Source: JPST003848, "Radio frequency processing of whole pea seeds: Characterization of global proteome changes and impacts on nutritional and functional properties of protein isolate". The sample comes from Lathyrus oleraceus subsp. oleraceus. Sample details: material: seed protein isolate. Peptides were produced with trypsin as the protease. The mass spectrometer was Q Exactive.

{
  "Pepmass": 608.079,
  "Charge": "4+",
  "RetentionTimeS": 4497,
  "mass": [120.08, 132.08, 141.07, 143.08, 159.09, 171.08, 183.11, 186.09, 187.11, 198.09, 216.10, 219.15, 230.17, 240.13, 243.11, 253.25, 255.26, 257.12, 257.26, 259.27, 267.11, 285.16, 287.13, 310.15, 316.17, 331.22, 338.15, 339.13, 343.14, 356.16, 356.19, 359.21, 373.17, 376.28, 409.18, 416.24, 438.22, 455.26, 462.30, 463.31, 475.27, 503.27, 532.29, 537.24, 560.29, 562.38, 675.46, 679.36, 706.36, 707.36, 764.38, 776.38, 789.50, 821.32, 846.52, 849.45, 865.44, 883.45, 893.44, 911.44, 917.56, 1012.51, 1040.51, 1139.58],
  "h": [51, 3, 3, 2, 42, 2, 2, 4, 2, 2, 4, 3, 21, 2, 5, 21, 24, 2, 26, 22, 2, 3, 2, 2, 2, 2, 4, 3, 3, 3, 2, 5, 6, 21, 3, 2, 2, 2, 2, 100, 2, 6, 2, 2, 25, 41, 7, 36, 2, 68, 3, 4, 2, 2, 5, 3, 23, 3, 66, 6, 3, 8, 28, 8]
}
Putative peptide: [+229.1629]-EGSGFWFVSTGGAAGNLVSK[+229.1629], probability 0.99
Modified residues: a TMT 6/10/11-plex tag on the N-terminus and a TMT 6/10/11-plex tag on K20; Elemental formula: C105[13C]8H171N25[15N]2O32; Calculated monoisotopic mass: 2428.2793 Da; Matched intensity: 79%; Protein match: Uncharacterized protein (KIW84_051073, A0A9D5ADD6); Position in protein: 119-138; Neutral mass: 2428.287 Da
Fragment ions: 376.28 [y1+]; 463.31 [y2+]; 562.38 [y3+]; 675.46 [y4+]; 789.50 [y5+]; 846.52 [y6+]; 917.56 [y7+]; 359.21 [b1+]; 416.24 [b2+]; 503.27 [b3+]; 560.29 [b4+]; 707.36 [b5+]; 893.44 [b6+]; 1040.51 [b7+]; 1139.58 [b8+]; 331.22 [a1+]; 475.27 [a3+]; 532.29 [a4+]; 679.36 [a5+]; 865.44 [a6+]; 1012.51 [a7+]; 143.08 [internal AA]; 186.09 [internal GGA]; 187.11 [internal VS]; 198.09 [internal TGG-H2O]; 216.10 [internal TGG]; 243.11 [internal AGN]; 257.12 [internal GGAA]; 285.16 [internal GNL]; 287.13 [internal TGGA]; 356.19 [internal AGNL]; 120.08 [F immonium]; 159.09 [W immonium]; 230.17 [whole tag]